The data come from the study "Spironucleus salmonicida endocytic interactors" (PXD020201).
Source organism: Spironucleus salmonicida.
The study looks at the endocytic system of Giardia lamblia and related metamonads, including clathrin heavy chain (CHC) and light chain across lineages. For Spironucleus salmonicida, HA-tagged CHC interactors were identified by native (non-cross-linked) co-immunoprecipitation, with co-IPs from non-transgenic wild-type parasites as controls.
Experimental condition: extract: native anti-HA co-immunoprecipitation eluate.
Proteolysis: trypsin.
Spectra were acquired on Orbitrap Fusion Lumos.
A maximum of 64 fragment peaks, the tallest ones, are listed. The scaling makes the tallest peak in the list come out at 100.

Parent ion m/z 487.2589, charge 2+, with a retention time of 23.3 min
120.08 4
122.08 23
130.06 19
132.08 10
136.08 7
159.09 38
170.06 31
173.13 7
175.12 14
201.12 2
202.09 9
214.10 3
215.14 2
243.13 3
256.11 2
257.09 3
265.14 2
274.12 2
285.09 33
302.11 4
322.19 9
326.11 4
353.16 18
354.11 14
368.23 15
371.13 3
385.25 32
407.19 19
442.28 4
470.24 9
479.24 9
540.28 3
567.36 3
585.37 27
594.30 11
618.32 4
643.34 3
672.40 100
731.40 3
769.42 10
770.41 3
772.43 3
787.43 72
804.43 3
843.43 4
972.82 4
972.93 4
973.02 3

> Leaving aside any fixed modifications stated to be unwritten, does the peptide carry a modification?
None.

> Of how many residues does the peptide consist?
8 amino acid residues.

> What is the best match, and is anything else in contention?
WDSVTPIR
Confidence: 99%
Could also be: none close

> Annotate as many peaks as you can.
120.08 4 ?
122.08 23 ?
130.06 19 ?
132.08 10 ?
136.08 7 ?
159.09 38 imm(W)
170.06 31 ?
173.13 7 int(VT-CO)
175.12 14 y1
201.12 2 int(VT)
202.09 9 ?
214.10 3 ?
215.14 2 ?
243.13 3 ?
256.11 2 ?
257.09 3 ?
265.14 2 ?
274.12 2 a2
285.09 33 ?
302.11 4 b2
322.19 9 ?
326.11 4 ?
353.16 18 ?
354.11 14 ?
368.23 15 y3-NH3
371.13 3 b3-H2O
385.25 32 y3
407.19 19 ?
442.28 4 ?
470.24 9 ?
479.24 9 ?
540.28 3 ?
567.36 3 y5-H2O
585.37 27 y5
594.30 11 ?
618.32 4 ?
643.34 3 ?
672.40 100 y6
731.40 3 ?
769.42 10 y7-H2O
770.41 3 ?
772.43 3 ?
787.43 72 y7
804.43 3 ?
843.43 4 ?
972.82 4 ?
972.93 4 ?
973.02 3 ?